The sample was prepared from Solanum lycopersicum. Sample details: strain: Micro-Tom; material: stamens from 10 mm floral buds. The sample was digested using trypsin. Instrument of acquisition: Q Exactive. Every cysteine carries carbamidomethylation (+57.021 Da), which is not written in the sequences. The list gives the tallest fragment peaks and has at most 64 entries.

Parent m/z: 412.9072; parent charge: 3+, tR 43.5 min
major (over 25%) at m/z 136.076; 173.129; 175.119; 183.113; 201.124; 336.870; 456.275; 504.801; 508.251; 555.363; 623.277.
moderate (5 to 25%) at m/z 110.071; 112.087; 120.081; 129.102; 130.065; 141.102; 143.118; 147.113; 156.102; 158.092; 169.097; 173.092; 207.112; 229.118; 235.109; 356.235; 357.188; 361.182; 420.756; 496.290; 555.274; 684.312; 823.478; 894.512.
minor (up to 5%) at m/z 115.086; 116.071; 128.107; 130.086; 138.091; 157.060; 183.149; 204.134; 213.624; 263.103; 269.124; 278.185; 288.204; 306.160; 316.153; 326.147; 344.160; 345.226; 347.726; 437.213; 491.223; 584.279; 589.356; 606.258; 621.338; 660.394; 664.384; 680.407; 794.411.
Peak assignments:
m/z 112.087: Imm-R-17
m/z 141.102: int PA-28
m/z 158.092: y1-17
m/z 169.097: int PA
m/z 175.119: y1
m/z 201.124: a2
m/z 229.118: b2
m/z 278.185: y5^2+
m/z 336.870: y9^3+
m/z 345.226: y3
m/z 356.235: y6^2+
m/z 357.188: int AER
m/z 420.756: y7^2+
m/z 456.275: y8^2+
m/z 496.290: y9-17^2+
m/z 504.801: y9^2+
m/z 555.363: y5
m/z 823.478: y7-17
m/z 894.512: y8-17
Best candidate: EVPAERPILGR (confidence 0.98)
Mods: none | Monoisotopic mass: 1235.6986 Da | Precursor mass error: +0.9 ppm | Cleavages seen: 7 of 10 | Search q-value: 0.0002 | Species: Solanum lycopersicum